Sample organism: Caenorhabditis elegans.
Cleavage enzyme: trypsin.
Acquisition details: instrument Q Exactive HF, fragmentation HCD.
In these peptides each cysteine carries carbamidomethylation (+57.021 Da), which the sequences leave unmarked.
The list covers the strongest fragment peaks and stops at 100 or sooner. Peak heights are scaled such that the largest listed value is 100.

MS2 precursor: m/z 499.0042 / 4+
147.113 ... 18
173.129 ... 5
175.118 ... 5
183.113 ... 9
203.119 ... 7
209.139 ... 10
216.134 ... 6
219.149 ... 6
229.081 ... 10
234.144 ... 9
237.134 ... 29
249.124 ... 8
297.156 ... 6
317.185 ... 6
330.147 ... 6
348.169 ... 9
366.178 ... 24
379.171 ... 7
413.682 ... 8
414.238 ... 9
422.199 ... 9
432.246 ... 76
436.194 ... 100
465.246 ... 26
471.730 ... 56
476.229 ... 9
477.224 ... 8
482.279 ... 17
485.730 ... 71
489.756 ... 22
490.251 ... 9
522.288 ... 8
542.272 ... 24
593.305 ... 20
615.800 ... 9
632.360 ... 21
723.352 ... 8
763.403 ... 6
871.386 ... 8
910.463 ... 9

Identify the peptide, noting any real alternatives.
RGFDHSGNVIFMSIPTSK (high, 99%)

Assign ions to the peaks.
147.113 y1, 216.134 y2-H2O, 234.144 y2, 317.185 y3-H2O, 379.171 b7^2+, 414.238 y4-H2O, 432.246 y4, 436.194 b8^2+, 476.229 b4, 477.224 b9-NH3^2+, 485.730 b9^2+, 542.272 b10^2+, 615.800 b11^2+, 632.360 y6, 763.403 y7, 871.386 b8, 910.463 y8

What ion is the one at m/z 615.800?
Peak at m/z 615.800, assigned b11^2+: the first 11 residues (RGFDHSGNVIF), charge 2+.